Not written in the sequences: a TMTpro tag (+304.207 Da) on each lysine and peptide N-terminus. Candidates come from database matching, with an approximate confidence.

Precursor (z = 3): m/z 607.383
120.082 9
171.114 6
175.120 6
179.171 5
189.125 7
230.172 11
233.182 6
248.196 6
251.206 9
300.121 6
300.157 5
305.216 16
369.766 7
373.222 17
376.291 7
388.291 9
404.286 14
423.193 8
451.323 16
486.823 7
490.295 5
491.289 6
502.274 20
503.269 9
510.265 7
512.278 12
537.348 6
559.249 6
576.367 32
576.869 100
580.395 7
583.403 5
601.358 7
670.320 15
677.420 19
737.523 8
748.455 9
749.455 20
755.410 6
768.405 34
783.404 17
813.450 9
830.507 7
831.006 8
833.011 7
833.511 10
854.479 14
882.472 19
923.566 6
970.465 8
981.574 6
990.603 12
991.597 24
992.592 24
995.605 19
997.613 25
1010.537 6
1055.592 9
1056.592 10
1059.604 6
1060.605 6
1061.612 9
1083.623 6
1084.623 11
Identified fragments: intact tag (305.22), y(1) (451.32), y(3) (677.42), b(1) (737.52), y(4) (748.46), y(7) (1083.62)
Peptide call: KPHTAPEK
Confidence: 90%
Matched intensity: 9%
Bond coverage: 4 of 7
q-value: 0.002
From protein: Ankyrin-2 (Ank2, Q8C8R3)
Protein's organism: Mus musculus
Precursor neutral mass: 1819.127 Da

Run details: The sample was obtained from Mus musculus. Experimental condition: run type: fraction series; material: hippocampus; fraction: 8. Protein cleavage by trypsin. The spectra come from Orbitrap Exploris 480, and fragmentation was by HCD.